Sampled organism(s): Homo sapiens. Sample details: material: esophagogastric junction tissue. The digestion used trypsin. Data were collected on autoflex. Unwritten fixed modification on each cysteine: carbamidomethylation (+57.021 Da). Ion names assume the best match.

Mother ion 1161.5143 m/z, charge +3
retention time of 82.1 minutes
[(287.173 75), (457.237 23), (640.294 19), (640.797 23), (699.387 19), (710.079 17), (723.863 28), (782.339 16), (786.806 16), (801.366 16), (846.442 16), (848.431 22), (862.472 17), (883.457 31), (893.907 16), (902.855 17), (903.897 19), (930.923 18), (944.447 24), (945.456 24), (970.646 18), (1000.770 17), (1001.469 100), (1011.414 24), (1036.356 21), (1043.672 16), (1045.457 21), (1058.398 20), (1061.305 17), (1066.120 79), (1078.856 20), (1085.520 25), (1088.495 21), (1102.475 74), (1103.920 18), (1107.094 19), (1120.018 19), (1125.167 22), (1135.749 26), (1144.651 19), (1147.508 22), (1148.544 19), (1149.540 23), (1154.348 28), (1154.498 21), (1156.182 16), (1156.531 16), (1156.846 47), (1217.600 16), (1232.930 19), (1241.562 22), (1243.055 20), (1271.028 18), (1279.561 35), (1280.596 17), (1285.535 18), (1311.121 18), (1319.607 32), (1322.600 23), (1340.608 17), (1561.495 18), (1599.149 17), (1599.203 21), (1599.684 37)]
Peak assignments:
y9	944.447
y10	1001.469
y11	1148.544
y12	1279.561
y12²⁺	640.294
y29³⁺	1066.120
b2	287.173
b19²⁺	1102.475
b21²⁺	1241.562
y21-H2O²⁺	1154.498
y12²⁺ iso1	640.797
y9 iso1	945.456
y11 iso1	1149.540
Peptide call: [Delta:H(2)C(2)]-LFPNSLDQTDMHGDSEYNIMFGPDICGPGTK
Assignment confidence: less likely, 35%